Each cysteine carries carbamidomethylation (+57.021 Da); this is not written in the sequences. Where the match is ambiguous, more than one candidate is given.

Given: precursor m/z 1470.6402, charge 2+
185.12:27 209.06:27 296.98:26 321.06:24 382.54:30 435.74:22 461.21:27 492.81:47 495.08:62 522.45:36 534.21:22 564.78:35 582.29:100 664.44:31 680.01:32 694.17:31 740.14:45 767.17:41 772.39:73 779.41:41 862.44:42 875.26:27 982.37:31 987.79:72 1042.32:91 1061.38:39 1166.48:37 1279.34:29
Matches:
1. SSNSSNSSSPFYRPEPSSSTNASSSSSSK [90%]
Chemical formula: C117H182N36O53
Monoisotopic mass: 2939.2653 Da
Precursor error: +0.2 ppm
Bond coverage: 5 of 28
Taxon: Drosophila melanogaster
Observed mass: 2939.266 Da
Identified fragments: y3 = 321.06, y5 = 495.08, y6 = 582.29, y8 = 740.14, y11 = 1042.32

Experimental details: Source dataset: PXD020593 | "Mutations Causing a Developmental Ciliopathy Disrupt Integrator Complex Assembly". The study's record names Drosophila melanogaster and Homo sapiens. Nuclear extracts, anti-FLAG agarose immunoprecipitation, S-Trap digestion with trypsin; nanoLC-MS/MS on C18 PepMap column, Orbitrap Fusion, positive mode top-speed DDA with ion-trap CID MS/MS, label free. Recorded for this sample: strain: S2. Proteolytic enzyme: trypsin. Tandem mass spectra were obtained on Orbitrap Fusion. MS2 resolution: low (0.5 m/z tolerance).